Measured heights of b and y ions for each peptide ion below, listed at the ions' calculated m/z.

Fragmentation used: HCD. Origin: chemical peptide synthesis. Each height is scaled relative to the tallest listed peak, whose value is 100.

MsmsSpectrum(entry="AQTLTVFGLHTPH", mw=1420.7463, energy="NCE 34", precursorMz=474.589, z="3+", msms=[(156.077,80,"y1"),(200.103,100,"b2"),(246.122,23,"y4^2"),(253.130,92,"y2"),(301.151,18,"b3"),(302.664,6,"y5^2"),(331.174,16,"y6^2"),(354.177,27,"y3"),(404.709,75,"y7^2"),(454.243,25,"y8^2"),(491.236,26,"y4"),(504.767,29,"y9^2"),(561.309,9,"y10^2"),(604.320,7,"y5"),(611.833,4,"y11^2"),(661.342,37,"y6"),(808.410,52,"y7"),(907.478,13,"y8"),(1008.526,19,"y9")])

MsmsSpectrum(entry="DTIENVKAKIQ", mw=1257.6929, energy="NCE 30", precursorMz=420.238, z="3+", msms=[(147.076,74,"y1"),(217.082,29,"b2"),(260.160,24,"y2"),(294.197,3,"y5^2"),(343.732,4,"y6^2"),(388.255,17,"y3"),(400.753,33,"y7^2"),(459.293,37,"y4"),(465.274,100,"y8^2"),(521.816,95,"y9^2"),(572.340,7,"y10^2"),(587.388,40,"y5"),(686.456,12,"y6"),(800.499,18,"y7"),(929.541,7,"y8")])

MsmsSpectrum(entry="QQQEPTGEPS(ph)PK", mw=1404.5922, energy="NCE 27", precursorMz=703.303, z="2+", msms=[(147.113,5,"y1"),(244.166,1,"y2"),(257.124,3,"b2"),(385.183,1,"b3"),(446.694,2,"y8^2"),(508.217,5,"y4"),(514.226,1,"b4"),(575.245,18,"y10^2"),(639.274,1,"y11^2"),(694.281,100,"y6"),(892.381,16,"y8"),(1021.424,2,"y9"),(1149.482,14,"y10")])

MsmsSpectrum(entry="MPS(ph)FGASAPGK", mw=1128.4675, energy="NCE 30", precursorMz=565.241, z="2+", msms=[(147.113,10,"y1"),(204.134,10,"y2"),(229.101,15,"b2"),(301.187,76,"y3"),(372.224,10,"y4"),(396.099,8,"b3"),(459.256,12,"y5"),(499.721,100,"y10^2"),(530.293,11,"y6"),(587.315,30,"y7"),(671.226,4,"b6"),(734.383,17,"y8"),(829.295,3,"b8"),(901.382,14,"y9"),(998.434,7,"y10")])